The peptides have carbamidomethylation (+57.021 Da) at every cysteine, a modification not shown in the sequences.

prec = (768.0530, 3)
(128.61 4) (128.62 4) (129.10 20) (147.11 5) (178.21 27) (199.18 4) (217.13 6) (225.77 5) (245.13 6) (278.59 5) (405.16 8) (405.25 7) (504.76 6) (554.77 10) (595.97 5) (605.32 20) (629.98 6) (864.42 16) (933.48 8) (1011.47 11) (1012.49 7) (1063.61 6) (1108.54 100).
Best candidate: KAPPPLESMTAAPFCVTDELK [90%]
Modified residues: only the fixed ones | Formula: C102H164N24O32S2 | Precursor mass error: -0.6 ppm | Intensity explained: 70% | Cleavages seen: 5 of 20 | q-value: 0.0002 | Protein's organism: Trichoplusia ni | Order not shown by the fragments: K1-A12, C15-V16, T17-L20
Ions assigned: 1108.54 [y9], 605.32 [y5], 129.10 [y1-H2O], 864.42 [y7], 1011.47 [y8], 554.77 [y9++], 405.16 [internal PFC], 933.48 [b9-H2O], 405.25 [internal PPPL], 147.11 [y1]

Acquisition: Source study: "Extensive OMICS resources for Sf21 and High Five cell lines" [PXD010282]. The study's record names Spodoptera frugiperda and Trichoplusia ni. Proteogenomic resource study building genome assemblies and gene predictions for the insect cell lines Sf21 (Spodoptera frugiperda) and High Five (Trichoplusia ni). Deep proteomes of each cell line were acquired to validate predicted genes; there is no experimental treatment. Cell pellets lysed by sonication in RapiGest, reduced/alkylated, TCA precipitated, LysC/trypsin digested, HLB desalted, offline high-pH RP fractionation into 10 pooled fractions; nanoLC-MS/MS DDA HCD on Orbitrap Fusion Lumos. Experimental condition: strain: High Five; material: cells; extract: tryptic peptides, high pH reversed-phase prefractionated; method: MaxQuant Andromeda peak list, HCD FTMS. The enzyme used for digestion was trypsin. Fragments with a clear isotope pattern were recalculated as singly charged ions.